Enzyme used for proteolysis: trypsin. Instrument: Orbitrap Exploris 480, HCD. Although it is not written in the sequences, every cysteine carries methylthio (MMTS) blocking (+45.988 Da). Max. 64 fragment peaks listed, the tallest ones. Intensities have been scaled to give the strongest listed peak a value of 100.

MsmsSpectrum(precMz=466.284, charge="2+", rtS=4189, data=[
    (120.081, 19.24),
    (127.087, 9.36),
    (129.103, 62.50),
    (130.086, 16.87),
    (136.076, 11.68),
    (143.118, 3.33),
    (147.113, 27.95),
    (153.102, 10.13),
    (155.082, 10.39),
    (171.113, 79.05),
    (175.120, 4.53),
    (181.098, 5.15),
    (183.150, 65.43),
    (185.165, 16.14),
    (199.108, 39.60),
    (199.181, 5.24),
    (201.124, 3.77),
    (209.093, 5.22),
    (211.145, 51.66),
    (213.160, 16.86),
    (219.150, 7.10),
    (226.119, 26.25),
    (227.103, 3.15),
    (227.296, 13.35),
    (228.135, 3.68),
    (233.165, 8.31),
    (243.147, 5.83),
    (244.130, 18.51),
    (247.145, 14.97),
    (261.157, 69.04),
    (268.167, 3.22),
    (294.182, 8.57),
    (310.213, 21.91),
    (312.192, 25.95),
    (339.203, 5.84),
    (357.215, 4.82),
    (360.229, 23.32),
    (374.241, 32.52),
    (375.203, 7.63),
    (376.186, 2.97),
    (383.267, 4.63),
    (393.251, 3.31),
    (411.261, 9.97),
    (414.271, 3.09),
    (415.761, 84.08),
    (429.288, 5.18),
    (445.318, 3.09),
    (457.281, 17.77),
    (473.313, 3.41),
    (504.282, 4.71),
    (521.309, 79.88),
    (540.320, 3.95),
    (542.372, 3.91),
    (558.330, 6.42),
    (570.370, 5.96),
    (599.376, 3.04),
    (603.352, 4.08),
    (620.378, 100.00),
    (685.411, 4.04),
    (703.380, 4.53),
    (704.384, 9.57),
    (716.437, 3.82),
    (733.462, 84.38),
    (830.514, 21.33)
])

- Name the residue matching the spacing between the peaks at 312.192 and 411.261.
  Delta = 99.069; match: valine (V) (residue mass 99.068).

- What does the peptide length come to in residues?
  Its length is 8 residues.

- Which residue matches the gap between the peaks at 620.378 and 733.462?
  Gap 113.084: leucine or isoleucine (L/I), residue mass 113.084.

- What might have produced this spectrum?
  TPLVFLNK - secure

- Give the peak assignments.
  147.11 -> y1; 261.16 -> y2; 374.24 -> y3; 521.31 -> y4; 620.38 -> y5; 733.46 -> y6; 830.51 -> y7; 415.76 -> y7 2+; 199.11 -> b2; 312.19 -> b3; 411.26 -> b4; 558.33 -> b5; 129.10 -> y1-H2O; 130.09 -> y1-NH3; 243.15 -> y2-H2O; 244.13 -> y2-NH3; 357.22 -> y3-NH3; 504.28 -> y4-NH3; 603.35 -> y5-NH3; 716.44 -> y6-NH3; 181.10 -> b2-H2O; 294.18 -> b3-H2O; 393.25 -> b4-H2O; 540.32 -> b5-H2O; 171.11 -> a2; 383.27 -> a4; 457.28 -> parent-H2O 2+; 183.15 -> int PL-CO; 185.17 -> int LV-CO; 211.15 -> int PL; 213.16 -> int LV; 219.15 -> int VF-CO; 228.14 -> int LN; 247.15 -> int VF; 310.21 -> int PLV; 360.23 -> int LVF; 375.20 -> int FLN; 473.31 -> int LVFL; 570.37 -> int PLVFL; 120.08 -> imm(F)

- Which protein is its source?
  Bifunctional L-3-cyanoalanine synthase/cysteine synthase C1, mitochondrial (CYSC1, Q9S757), residues 60 to 67 (not unique: other genes encoding it, 1).